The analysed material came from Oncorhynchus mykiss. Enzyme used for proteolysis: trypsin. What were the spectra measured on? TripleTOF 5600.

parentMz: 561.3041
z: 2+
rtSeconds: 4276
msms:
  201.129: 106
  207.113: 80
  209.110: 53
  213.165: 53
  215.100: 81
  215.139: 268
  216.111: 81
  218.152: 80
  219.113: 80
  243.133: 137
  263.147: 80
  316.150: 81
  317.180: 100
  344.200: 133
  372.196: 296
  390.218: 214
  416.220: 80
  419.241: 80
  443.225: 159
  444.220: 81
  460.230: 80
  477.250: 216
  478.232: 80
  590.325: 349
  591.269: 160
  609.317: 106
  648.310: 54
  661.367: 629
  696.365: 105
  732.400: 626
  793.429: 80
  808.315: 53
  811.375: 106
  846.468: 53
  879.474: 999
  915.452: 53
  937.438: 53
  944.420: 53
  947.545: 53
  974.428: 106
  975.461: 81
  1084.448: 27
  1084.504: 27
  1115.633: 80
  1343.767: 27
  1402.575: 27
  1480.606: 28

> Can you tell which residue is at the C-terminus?
Residue: lysine (K).

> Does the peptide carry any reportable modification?
None.

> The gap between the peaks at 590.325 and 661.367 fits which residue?
The gap equals 71.042 and corresponds to alanine (A), which has a residue mass of 71.037.

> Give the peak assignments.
{"215.139": "a2", "219.113": "internal-FA", "243.133": "b2", "372.196": "b3-H2O", "390.218": "y3", "443.225": "b4-H2O", "477.250": "y4", "590.325": "y5", "661.367": "y6", "732.400": "b7", "879.474": "y8"}

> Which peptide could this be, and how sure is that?
ELFAALSGWK 0.99

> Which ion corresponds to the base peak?
m/z: 879.474 | Ion: y8 | Description: the last 8 residues (FAALSGWK), charge 1+